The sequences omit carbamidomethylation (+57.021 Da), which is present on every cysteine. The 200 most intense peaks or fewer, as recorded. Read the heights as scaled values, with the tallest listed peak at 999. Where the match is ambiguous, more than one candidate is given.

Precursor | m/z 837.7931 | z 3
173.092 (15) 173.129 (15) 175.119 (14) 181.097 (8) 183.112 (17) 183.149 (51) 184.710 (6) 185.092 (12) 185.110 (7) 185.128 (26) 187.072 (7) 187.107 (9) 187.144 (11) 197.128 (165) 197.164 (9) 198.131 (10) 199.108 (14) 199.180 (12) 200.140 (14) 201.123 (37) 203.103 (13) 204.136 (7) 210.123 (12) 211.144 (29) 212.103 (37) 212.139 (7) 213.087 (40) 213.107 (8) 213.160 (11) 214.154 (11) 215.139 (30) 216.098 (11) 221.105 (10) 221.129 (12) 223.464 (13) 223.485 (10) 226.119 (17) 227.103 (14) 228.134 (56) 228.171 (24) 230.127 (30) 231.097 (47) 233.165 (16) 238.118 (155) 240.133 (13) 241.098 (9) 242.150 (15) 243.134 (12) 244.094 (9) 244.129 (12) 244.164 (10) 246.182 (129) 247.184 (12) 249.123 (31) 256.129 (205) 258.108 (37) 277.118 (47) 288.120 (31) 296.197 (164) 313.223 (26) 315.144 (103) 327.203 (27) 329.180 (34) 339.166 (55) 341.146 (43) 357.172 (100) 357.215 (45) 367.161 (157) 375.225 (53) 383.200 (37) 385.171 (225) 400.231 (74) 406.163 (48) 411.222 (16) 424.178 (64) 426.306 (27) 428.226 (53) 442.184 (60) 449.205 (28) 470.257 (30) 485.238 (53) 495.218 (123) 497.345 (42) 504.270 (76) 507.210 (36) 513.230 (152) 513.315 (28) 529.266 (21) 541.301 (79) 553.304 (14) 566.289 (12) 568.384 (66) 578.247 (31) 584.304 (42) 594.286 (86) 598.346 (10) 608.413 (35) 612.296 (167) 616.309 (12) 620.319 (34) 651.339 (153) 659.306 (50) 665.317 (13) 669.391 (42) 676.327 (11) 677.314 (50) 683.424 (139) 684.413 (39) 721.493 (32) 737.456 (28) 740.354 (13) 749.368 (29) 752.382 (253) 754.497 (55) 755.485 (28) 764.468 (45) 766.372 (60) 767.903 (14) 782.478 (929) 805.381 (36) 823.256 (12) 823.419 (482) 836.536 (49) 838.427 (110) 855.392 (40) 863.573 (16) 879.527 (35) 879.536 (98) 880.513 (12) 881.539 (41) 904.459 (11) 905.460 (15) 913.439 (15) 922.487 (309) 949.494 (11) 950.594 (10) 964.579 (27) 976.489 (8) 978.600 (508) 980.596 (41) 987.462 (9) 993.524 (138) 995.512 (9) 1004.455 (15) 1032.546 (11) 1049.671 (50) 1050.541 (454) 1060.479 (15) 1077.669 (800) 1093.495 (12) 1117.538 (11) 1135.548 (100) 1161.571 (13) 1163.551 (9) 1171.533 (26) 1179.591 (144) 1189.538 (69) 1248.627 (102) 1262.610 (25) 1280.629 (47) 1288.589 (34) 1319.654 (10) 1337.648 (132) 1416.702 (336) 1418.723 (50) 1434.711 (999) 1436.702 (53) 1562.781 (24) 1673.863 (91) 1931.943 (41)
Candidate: KLAIAADVPVVPGTEGAVATFEEVK (confident)
Molecular formula: C114H187N27O36 | Theoretical neutral mass: 2510.3632 Da | Mass error: -2.3 ppm | Intensity explained: 67% | Bond coverage: 20 of 24 | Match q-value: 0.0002 | Residues the ladder does not order: K1-A3, D7-V8, V24-K25
Peak assignments: 1434.711 [y14+], 782.478 [b8+], 1077.669 [b11+], 978.600 [b10+], 823.419 [y7+], 1050.541 [y10+], 1416.702 [y14-H2O+], 922.487 [y8+], 752.382 [y6+], 385.171 [PGTE internal], 256.129 [PGT internal], 197.128 [VP internal], 296.197 [b3-NH3+], 238.118 [PGT-H2O internal], 651.339 [y5+], 513.230 [PGTEGA internal], 1179.591 [y11+], 993.524 [y9+], 1337.648 [y13+], 246.182 [y2+], 504.270 [y4+], 568.384 [b6+], 228.134 [GAV internal], 375.225 [y3+], 1049.671 [a11+], 406.163 [FEE internal], 1280.629 [y12+], 231.097 [TE internal], 277.118 [FE internal], 764.468 [b8-H2O+], 357.215 [y3-H2O+], 497.345 [b5+], 213.087 [TE-H2O internal], 258.108 [AAD internal], 507.210 [TFEE internal], 879.527 [b9+], 288.120 [GTE internal], 249.123 [TF internal], 449.205 [ATFE internal], 327.203 [AIAA internal], 426.306 [b4+], 185.128 [LA internal], 313.223 [b3+], 1262.610 [y12-H2O+], 228.171 [y2-H2O+], 411.222 [DVPV internal], 173.092 [AT internal], 905.460 [y8-NH3+], 242.150 [AVA internal], 203.103 [TE-CO internal], 1161.571 [y11-H2O+], 880.513 [b19++], 221.129 [TF-CO internal], 247.184 [y2+ isotope], 1032.546 [y10-H2O+], 1319.654 [y13-H2O+], 198.131 [VP internal isotope], 976.489 [y9-NH3+], 187.072 [AD internal]

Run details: Derived from Verticillium dahliae JR2. Sample details: strain: JR2; material: mycelium; medium: potato dextrose medium; time: 5 days growth; extract: GFP-Trap pull-down eluate. Proteins were cut into peptides with trypsin. Acquired on Q Exactive HF. Fragments with a clear isotope pattern were recalculated as singly charged ions.